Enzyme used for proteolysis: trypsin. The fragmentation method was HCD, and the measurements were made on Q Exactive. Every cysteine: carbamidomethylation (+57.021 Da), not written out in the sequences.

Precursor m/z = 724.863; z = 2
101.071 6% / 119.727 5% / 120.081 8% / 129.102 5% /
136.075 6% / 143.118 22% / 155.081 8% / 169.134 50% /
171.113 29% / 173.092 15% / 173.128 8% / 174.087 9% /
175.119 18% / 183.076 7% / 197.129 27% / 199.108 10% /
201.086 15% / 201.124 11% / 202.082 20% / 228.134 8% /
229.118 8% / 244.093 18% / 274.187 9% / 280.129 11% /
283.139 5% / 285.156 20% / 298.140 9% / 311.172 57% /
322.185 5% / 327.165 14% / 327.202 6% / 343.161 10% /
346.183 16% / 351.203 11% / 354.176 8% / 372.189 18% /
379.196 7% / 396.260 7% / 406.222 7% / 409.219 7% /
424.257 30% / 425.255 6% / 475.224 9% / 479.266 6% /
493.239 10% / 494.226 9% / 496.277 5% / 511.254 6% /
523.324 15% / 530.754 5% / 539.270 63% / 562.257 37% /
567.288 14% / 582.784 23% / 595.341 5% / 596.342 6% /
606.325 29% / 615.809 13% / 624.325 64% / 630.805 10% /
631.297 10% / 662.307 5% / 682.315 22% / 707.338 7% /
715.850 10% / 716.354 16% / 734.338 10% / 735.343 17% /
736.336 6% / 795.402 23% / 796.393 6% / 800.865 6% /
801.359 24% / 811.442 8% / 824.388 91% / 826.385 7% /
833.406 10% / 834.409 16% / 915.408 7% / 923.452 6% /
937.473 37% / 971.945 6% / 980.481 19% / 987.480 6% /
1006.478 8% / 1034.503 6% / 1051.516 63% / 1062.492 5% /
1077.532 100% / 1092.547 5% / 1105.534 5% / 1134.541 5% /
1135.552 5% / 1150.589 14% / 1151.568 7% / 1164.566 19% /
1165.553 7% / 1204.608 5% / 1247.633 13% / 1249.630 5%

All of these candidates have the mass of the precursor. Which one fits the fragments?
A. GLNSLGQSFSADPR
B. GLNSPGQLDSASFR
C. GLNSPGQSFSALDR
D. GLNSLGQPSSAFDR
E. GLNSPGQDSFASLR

Option B, GLNSPGQLDSASFR. Ion matches (b and y): 8 for A, 15 for B, 11 for C, 9 for D and 11 for E.

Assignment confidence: 0.99
Ion assignments: immonium Q 101.071 | immonium F 120.081 | a2 143.118 | b2 171.113 | y1 175.119 | int. PGQ 283.139 | b3 285.156 | y2 322.185 | b4-H2O 354.176 | b4 372.189 | y3 409.219 | int. PGQLD 511.254 | y10-NH3++ 530.754 | y10++ 539.270 | y5 567.288 | y11++ 582.784 | y12-H2O++ 630.805 | y12-NH3++ 631.297 | y6 682.315 | p-H2O++ 715.850 | p-NH3++ 716.354 | y7 795.402 | y8 923.452 | y9 980.481 | y10 1077.532 | y11 1164.566